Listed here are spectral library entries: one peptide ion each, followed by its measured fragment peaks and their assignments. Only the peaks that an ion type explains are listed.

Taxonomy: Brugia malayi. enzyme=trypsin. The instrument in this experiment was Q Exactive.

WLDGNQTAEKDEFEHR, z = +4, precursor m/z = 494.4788
101.071;15[Imm-Q] 102.055;20[Imm-E] 110.071;35[Imm-H] 120.081;27[Imm-F] 145.097;12[int(TA-CO)] 159.091;100[Imm-W]
172.071;6[int(GN)] 173.055;7[int(DG)] 173.092;13[int(TA)] 175.118;46[y1] 201.123;6[int(LD-CO)] 229.118;7[int(LD)]
272.175;36[a2] 287.098;6[int(DGN)] 295.151;10[y2-NH3] 300.170;8[b2] 312.177;46[y2] 350.163;6[y5-H2O^2]
441.220;17[y3] 480.729;7[y7^2] 490.221;19[precursor-NH3^4] 490.471;17[precursor-NH3^4+i] 536.244;6[y8-H2O^2] 536.748;7[y8-H2O^2+i]
545.250;7[y8^2] 559.247;14[y14^3] 569.235;6[b5-NH3] 580.768;29[y9^2] 586.262;8[b5] 588.287;19[y4]
596.940;11[y15^3] 631.292;29[y10^2] 686.811;10[y11-NH3^2] 699.316;6[y5-H2O] 717.326;18[y5] 832.356;34[y6]
838.367;9[y14^2] 1089.491;6[y8]
Reliability: near certain

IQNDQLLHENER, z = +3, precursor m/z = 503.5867
101.071;24[Imm-Q] 110.071;52[Imm-H] 112.087;4[Imm-R-NH3] 158.092;7[y1-NH3] 175.119;30[y1] 214.154;7[a2]
225.123;14[b2-NH3] 230.077;12[int(ND)] 239.113;6[int(HE-CO)] 242.149;26[b2] 244.092;18[int(DQ)] 251.150;10[int(LH)]
267.108;13[int(HE)] 304.161;6[y2] 342.656;24[y5^2] 358.135;32[int(QND)] 380.192;6[int(LHE)] 399.198;7[y6^2]
401.177;5[y3-NH3] 418.203;19[y3] 455.739;5[y7^2] 465.891;5[y11^3] 471.219;8[b4] 497.909;9[precursor-NH3^3]
510.764;7[y8-H2O^2] 511.256;12[y8-NH3^2] 519.769;9[y8^2] 529.236;5[y4-H2O] 547.246;36[y4] 577.282;12[y9^2]
582.252;5[b5-NH3] 625.791;12[y10-NH3^2] 634.303;100[y10^2] 667.278;7[y5-NH3] 684.304;69[y5] 689.326;13[y11-H2O^2]
689.820;56[y11-NH3^2] 698.332;35[y11^2] 797.388;41[y6] 910.472;18[y7] 1038.530;5[y8]
Reliability: near certain